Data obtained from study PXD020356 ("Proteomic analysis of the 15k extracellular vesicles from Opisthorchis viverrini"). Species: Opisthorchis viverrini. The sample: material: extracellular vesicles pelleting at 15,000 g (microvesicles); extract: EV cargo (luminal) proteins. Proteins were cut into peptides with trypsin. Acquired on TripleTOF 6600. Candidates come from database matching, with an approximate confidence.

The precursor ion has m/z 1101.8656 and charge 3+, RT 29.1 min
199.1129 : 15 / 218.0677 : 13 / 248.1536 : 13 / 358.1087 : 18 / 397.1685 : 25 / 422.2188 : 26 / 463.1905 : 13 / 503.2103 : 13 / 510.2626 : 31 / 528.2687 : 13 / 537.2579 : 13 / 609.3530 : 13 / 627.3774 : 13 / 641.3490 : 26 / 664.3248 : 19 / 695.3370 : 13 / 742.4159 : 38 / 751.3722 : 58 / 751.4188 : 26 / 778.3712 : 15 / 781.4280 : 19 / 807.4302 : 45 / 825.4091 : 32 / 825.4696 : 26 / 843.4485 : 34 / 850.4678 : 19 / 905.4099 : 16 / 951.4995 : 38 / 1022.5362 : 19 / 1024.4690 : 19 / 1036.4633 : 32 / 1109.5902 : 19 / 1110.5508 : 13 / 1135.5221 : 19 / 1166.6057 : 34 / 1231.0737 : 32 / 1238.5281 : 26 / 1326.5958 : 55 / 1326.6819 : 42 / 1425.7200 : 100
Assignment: TDPTILTTPSYDTSSGQIVC(cam)GSATVSLESSTK
Est. probability: 0.90
Chemical formula: C138H227N35O56S
Calculated monoisotopic mass: 3302.5712 Da
Precursor mass error: +1.2 ppm
Protein's organism: Opisthorchis viverrini
Measured neutral mass: 3302.575 Da
Residues the ladder does not order: T1-I5, P9-V19, S26-E28, S29-K32
Peaks accounted for: 422.2188 -> y4 | 751.3722 -> y7 | 850.4678 -> y8 | 951.4995 -> y9 | 1022.5362 -> y10 | 1109.5902 -> y11 | 1166.6057 -> y12 | 1326.5958 -> y13 | 1231.0737 -> y24²⁺ | 528.2687 -> b5 | 641.3490 -> b6 | 843.4485 -> b8 | 825.4091 -> y16-NH3²⁺ | 397.1685 -> b4-H2O | 510.2626 -> b5-H2O